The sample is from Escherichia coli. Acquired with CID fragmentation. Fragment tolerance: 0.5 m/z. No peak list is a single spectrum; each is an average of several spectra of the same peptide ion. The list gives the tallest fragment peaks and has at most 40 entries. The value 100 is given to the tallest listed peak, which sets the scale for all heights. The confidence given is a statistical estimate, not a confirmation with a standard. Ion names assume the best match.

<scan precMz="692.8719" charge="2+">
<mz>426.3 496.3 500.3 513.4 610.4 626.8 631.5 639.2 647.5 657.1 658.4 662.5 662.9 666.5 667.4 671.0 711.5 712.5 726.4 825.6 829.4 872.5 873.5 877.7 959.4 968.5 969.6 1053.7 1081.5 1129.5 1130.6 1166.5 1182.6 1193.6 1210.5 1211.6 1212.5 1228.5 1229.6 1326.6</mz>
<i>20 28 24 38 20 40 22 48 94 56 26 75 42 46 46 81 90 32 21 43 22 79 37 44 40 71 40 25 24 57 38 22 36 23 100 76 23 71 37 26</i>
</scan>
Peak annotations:
| m/z | ion |
|---|---|
| 426.3 | b4+ |
| 496.3 | b5-NH3+ |
| 513.4 | b5+ |
| 610.4 | b6+ |
| 711.5 | b7+ |
| 712.5 | b7+ iso1 |
| 872.5 | y7+ |
| 873.5 | y7+ iso1 |
| 959.4 | y8+ |
| 968.5 | b9+ |
| 969.6 | b9+ iso1 |
| 1081.5 | b10+ |
| 1129.5 | y10+ |
| 1130.6 | y10+ iso1 |
| 1193.6 | b11-NH3+ |
| 1210.5 | b11+ |
| 1211.6 | b11+ iso1 |
| 1228.5 | y11+ |
| 1229.6 | y11+ iso1 |
Top candidate: RVGLSPTPC(cam)LER
Match probability: 0.99
Chemical formula: C58H101N19O18S; Calculated monoisotopic mass: 1383.7293 Da; Matched intensity: 52%